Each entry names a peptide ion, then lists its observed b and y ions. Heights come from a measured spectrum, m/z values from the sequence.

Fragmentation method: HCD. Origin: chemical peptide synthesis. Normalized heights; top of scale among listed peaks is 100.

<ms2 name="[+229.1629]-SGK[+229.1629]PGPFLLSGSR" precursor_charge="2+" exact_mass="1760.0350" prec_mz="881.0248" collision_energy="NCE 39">
<mz_values>175.119 262.151 317.202 319.172 374.224 406.204 491.808 519.289 565.342 621.884 632.373 678.426 694.417 721.942 722.927 731.482 750.453 793.969 876.494 885.556 933.515 1030.568 1129.677 1242.761 1586.931</mz_values>
<intensity_values>100.0 4.0 28.0 13.0 16.0 21.0 4.0 18.0 73.0 71.0 13.0 29.0 4.0 12.0 10.0 76.0 9.0 8.0 9.0 10.0 11.0 92.0 8.0 5.0 13.0</intensity_values>
<annotation>"y1" "y2" "b1" "y3" "b2" "y4" "b6^2" "y5" "b7^2" "b8^2" "y6" "b9^2" "y11^2" "b10^2" "y12^2" "b3" "b11^2" "b12^2" "y8" "b5" "y9" "y10" "b7" "b8" "b12"</annotation>
</ms2>

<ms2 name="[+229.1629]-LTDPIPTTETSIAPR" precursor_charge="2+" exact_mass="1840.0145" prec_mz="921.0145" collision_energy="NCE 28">
<mz_values>343.254 444.302 559.329 644.373 769.466 1072.563 1282.700</mz_values>
<intensity_values>13.0 8.7 100.0 4.3 13.0 8.7 34.8</intensity_values>
<annotation>"b1" "b2" "b3" "y6" "b5" "y10" "y12"</annotation>
</ms2>

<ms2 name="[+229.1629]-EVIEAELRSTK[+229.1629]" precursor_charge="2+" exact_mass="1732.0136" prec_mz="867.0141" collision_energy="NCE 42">
<mz_values>359.213 376.276 417.274 458.281 477.323 517.314 564.355 571.365 585.340 638.377 687.911 700.408 720.457 771.445 833.541 900.488 962.583 1013.572 1033.620 1162.663 1169.673 1275.747 1357.752 1374.815</mz_values>
<intensity_values>100.0 20.0 6.0 58.0 12.0 8.0 24.0 26.0 3.0 2.0 4.0 29.0 3.0 17.0 20.0 21.0 2.0 5.0 11.0 7.0 2.0 8.0 2.0 9.0</intensity_values>
<annotation>"b1" "y1" "y5^2" "b2" "y2" "y7^2" "y3" "b3" "b8^2" "y9^2" "y10^2" "b4" "y4" "b5" "y5" "b6" "y6" "b7" "y7" "y8" "b8" "y9" "b10" "y10"</annotation>
</ms2>

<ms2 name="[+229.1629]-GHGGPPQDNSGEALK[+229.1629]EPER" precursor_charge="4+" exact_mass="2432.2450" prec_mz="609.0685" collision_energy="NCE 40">
<mz_values>175.119 212.629 241.140 269.650 287.192 318.177 366.703 401.214 424.251 430.732 444.261 481.272 488.246 500.803 530.257 536.322 538.294 545.267 600.309 600.843 629.354 632.660 635.346 672.870 729.891 787.405 851.434 860.458 887.515 899.960 1000.599 1071.636 1257.700 1344.732 1573.802</mz_values>
<intensity_values>13.0 14.0 22.0 47.0 6.0 11.0 1.0 17.0 10.0 3.0 2.0 16.0 4.0 2.0 3.0 8.0 100.0 1.0 2.0 2.0 9.0 2.0 2.0 9.0 17.0 15.0 7.0 1.0 2.0 18.0 1.0 2.0 2.0 1.0 1.0</intensity_values>
<annotation>"y1" "b2^2" "b3^2" "b4^2" "b1" "b5^2" "b6^2" "y3" "b2" "b7^2" "y5^2" "b3" "b8^2" "y6^2" "y4" "y7^2" "b4" "b9^2" "y14^3" "y8^2" "y9^2" "y15^3" "b5" "y10^2" "y11^2" "y12^2" "y13^2" "b7" "y5" "y14^2" "y6" "y7" "y9" "y10" "y12"</annotation>
</ms2>

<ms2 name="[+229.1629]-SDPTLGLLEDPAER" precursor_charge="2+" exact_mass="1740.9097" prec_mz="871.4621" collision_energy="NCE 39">
<mz_values>175.119 304.162 317.202 432.229 472.251 587.278 630.330 743.414 800.435 913.519 999.511 1026.603 1270.673 1310.695</mz_values>
<intensity_values>16.0 1.0 6.0 50.0 100.0 2.0 4.0 3.0 5.0 3.0 1.0 1.0 3.0 4.0</intensity_values>
<annotation>"y1" "y2" "b1" "b2" "y4" "y5" "b4" "b5" "b6" "b7" "y9" "b8" "b10" "y12"</annotation>
</ms2>

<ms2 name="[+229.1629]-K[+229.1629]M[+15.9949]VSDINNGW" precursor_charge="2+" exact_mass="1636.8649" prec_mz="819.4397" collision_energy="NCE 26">
<mz_values>205.097 262.119 376.162 490.204 518.299 574.841 587.428 603.289 631.863 688.884 717.395 734.464 833.532 920.564 1035.591 1148.675 1262.718</mz_values>
<intensity_values>3.0 6.0 7.0 7.0 87.0 22.0 10.0 6.0 47.0 95.0 100.0 3.0 8.0 6.0 26.0 22.0 19.0</intensity_values>
<annotation>"y1" "y2" "y3" "y4" "b5^2" "b6^2" "b1" "y5" "b7^2" "b8^2" "b9^2" "b2" "b3" "b4" "b5" "b6" "b7"</annotation>
</ms2>

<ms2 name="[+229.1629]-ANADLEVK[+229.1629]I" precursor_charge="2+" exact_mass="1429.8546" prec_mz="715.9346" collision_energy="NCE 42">
<mz_values>301.207 415.250 486.287 489.360 588.428 601.314 650.387 714.398 717.471 830.555 843.441 942.509 945.582 1016.619 1130.662</mz_values>
<intensity_values>39.0 32.0 14.0 37.0 22.0 100.0 4.0 22.0 18.0 14.0 53.0 14.0 4.0 3.0 3.0</intensity_values>
<annotation>"b1" "b2" "b3" "y2" "y3" "b4" "b8^2" "b5" "y4" "y5" "b6" "b7" "y6" "y7" "y8"</annotation>
</ms2>

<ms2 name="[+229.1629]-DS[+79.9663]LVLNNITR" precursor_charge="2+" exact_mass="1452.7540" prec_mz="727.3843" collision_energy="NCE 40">
<mz_values>175.119 276.167 345.197 389.251 503.294 512.195 617.337 724.348 730.421 829.489 837.432 942.573 1109.571</mz_values>
<intensity_values>100.0 23.0 99.0 13.0 15.0 10.0 16.0 25.0 34.0 22.0 7.0 35.0 5.0</intensity_values>
<annotation>"y1" "y2" "b1" "y3" "y4" "b2" "y5" "b4" "y6" "y7" "b5" "y8" "y9"</annotation>
</ms2>